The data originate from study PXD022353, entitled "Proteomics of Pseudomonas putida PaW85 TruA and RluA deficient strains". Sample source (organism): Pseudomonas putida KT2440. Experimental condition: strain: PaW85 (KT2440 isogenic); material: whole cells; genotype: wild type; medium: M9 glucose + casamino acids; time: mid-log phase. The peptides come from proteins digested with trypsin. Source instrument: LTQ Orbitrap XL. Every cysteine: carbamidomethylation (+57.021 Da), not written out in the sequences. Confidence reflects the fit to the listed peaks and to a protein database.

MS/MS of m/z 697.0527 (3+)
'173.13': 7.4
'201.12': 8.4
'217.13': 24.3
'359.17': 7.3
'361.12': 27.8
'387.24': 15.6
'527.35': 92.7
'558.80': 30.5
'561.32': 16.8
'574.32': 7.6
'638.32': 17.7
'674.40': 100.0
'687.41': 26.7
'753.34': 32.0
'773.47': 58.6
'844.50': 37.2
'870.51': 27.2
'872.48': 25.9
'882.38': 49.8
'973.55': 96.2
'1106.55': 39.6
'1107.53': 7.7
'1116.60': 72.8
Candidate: RIAGYIVAEPFNALAENLK
Confidence: 90%
Runners-up: none
Elemental formula: C96H153N25O27
Calculated mass: 2088.1368 Da
Precursor mass error: -0.2 ppm
Protein: Sulfonate ABC transporter, periplasmic sulfonate-binding protein (PP_3636, Q88GT2)
Position in protein: 203-221
Neutral mass: 2088.136 Da
Stretches of unproven order: R1-Y5, P10-F11, N12-A13, A15-K19
Interpreted peaks:
ion	m/z
b6	674.40
b9	973.55
y10	1116.60
b7	773.47
b8	844.50
y10²⁺	558.80
y6	687.41
y8	872.48
b5	561.32
b7²⁺	387.24
y5	574.32